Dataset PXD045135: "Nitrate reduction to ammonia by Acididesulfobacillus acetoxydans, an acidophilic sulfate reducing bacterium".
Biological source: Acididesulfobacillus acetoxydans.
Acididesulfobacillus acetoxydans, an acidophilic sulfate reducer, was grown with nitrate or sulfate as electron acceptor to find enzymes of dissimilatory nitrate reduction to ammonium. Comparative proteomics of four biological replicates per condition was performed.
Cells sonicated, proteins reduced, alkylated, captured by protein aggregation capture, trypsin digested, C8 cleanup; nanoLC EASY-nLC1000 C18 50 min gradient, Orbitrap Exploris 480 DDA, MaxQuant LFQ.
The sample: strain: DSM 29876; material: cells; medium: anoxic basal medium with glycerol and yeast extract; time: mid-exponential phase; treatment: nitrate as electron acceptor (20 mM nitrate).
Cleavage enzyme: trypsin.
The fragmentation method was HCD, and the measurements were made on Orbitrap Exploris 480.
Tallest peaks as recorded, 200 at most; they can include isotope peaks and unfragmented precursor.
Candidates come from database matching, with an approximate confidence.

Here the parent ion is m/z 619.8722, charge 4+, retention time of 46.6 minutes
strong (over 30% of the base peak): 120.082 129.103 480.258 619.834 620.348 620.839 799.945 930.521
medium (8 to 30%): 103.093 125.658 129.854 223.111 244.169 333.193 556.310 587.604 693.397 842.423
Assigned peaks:
y1-18 129.103
b5 556.310
y9 930.521
Peptide call: KLADQIGEPLVGVILGQGVETLVK (uncertain, 60%) / anything else (uncertain, 40%)